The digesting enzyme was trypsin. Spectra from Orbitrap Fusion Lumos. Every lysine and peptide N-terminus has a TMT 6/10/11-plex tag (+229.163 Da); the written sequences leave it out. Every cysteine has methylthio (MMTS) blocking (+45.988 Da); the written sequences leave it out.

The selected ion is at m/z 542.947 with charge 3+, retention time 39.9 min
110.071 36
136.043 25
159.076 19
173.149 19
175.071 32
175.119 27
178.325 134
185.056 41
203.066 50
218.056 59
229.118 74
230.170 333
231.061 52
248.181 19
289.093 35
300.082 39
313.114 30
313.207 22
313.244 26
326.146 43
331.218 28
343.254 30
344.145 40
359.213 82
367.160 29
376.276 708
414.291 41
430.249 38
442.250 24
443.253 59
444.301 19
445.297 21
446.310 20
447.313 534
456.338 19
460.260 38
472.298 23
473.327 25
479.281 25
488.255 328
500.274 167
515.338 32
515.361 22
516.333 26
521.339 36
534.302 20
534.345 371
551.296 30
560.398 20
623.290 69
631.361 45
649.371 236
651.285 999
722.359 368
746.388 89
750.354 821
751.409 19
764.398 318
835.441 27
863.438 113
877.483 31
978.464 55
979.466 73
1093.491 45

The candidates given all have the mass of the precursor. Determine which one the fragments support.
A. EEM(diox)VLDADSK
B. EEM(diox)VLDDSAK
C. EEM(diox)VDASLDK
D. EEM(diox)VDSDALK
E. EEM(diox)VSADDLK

B
Count the b and y ions that match: 10 for A, 13 for B, 6 for C, 7 for D and 6 for E.

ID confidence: probable
Fragment annotation: 159.076 is internal SA, 175.071 is internal DS-CO, 185.056 is internal DS-H2O, 203.066 is internal DS, 229.118 is internal LD, 230.170 is cleaved tag, 231.061 is internal DD, 331.218 is a1, 344.145 is internal LDD, 359.213 is b1, 376.276 is y1, 447.313 is y2, 460.260 is a2, 488.255 is b2, 516.333 is y3-H2O, 534.345 is y3, 623.290 is a3, 631.361 is y4-H2O, 649.371 is y4, 651.285 is b3, 722.359 is a4, 746.388 is y5-H2O, 750.354 is b4, 764.398 is y5, 835.441 is a5, 863.438 is b5, 877.483 is y6, 978.464 is b6, 1093.491 is b7